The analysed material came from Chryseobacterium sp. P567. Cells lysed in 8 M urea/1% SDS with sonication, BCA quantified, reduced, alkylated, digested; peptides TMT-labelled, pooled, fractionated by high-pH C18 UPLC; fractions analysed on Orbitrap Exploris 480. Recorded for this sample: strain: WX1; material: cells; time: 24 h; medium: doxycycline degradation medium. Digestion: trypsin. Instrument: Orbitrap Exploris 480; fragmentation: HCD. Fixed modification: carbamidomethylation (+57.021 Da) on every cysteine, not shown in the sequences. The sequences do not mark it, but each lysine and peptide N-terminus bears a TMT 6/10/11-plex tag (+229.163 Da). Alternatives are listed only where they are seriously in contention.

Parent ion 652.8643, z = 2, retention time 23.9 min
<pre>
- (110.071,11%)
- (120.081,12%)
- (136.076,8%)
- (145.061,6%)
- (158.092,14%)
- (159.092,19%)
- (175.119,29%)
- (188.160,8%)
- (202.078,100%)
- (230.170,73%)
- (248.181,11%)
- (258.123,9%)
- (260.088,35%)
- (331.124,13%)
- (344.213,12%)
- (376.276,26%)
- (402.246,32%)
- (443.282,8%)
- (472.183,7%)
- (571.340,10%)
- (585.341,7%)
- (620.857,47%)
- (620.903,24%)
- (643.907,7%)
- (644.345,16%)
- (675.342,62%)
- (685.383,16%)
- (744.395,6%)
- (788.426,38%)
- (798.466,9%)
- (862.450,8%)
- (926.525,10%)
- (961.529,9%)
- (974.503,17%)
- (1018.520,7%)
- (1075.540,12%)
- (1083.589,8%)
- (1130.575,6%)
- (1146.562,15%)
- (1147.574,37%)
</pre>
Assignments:
ion	m/z
whole tag	230.170
y1	175.119
b4	685.383
y1-17	158.092
b1	344.213
imm(F)	120.081
b3	571.340
b6	926.525
b5	798.466
y8	961.529
b2	443.282
y7	862.450
Candidate peptides:
#1 NVQNLQFGR: very high, 99%
Mods: only the fixed ones; Molecular formula: C54[13C]4H94N17[15N]O16; Calculated monoisotopic mass: 1303.7200 Da; Intensity explained: 26%; Cleavages seen: 7 of 8; Precursor neutral mass: 1303.714 Da